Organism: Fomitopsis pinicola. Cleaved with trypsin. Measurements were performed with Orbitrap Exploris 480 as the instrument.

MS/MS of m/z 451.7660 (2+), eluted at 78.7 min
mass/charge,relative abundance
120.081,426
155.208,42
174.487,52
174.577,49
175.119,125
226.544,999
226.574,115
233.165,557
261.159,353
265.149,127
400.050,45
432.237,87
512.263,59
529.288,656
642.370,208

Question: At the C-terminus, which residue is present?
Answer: Residue: arginine (R).

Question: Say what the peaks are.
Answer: 120.081 [immonium F]; 175.119 [y1]; 233.165 [a2]; 261.159 [b2]; 265.149 [y4++]; 432.237 [y3]; 512.263 [y4-NH3]; 529.288 [y4]; 642.370 [y5]

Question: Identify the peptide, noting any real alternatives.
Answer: FLIPWAR [fairly confident, 95%]

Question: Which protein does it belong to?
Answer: NAD(P)-binding protein (DAEQUDRAFT_731149, A0A165MIB5, Daedalea quercina), residues 282 to 288 (other genes whose proteins hold it: 4).

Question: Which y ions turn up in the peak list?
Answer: y1, y3, y4 and y5.

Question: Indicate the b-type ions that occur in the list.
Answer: b2.

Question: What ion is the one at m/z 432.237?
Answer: m/z 432.237 is labelled y3, which refers to the last 3 residues (WAR), charge 1+.